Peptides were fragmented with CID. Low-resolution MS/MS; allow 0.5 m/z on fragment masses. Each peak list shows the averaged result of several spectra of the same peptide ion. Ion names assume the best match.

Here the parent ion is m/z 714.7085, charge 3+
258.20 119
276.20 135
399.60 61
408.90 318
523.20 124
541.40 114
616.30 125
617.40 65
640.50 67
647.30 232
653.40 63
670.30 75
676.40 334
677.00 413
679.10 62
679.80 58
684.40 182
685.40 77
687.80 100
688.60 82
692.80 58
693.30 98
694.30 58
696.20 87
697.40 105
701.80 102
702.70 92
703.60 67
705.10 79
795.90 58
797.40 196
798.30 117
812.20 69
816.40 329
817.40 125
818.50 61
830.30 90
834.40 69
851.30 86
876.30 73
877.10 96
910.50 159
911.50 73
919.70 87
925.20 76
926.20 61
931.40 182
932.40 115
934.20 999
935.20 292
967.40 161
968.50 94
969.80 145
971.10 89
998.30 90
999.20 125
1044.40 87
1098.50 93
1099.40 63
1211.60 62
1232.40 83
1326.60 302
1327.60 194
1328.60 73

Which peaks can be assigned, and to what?
934.20 = b17²⁺ | 676.40 = y18³⁺ | 816.40 = y7 | 408.90 = y7²⁺ | 1326.60 = b12 | 797.40 = b7 | 1327.60 = b12 iso1 | 931.40 = y8 | 684.40 = b6 | 967.40 = b9 | 910.50 = b8 | 276.20 = y2 | 817.40 = y7 iso1 | 523.20 = y9²⁺ | 258.20 = y2-H2O | 798.30 = b7 iso1 | 932.40 = y8 iso1 | 968.50 = b9 iso1 | 1098.50 = b10 | 998.30 = b18²⁺ | 1044.40 = y9 | 685.40 = b6 iso1 | 876.30 = b16²⁺ | 911.50 = b8 iso1 | 1099.40 = b10 iso1 | 1211.60 = b11

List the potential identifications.
1. DRDLAILLGMLDPAEKDEK, confident

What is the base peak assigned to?
The ion observed at m/z 934.20 is b17²⁺. It represents the first 17 residues (DRDLAILLGMLDPAEKD), charge 2+.

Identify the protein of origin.
Peroxiredoxin-6 (Prdx6, O35244), residues 107 to 125.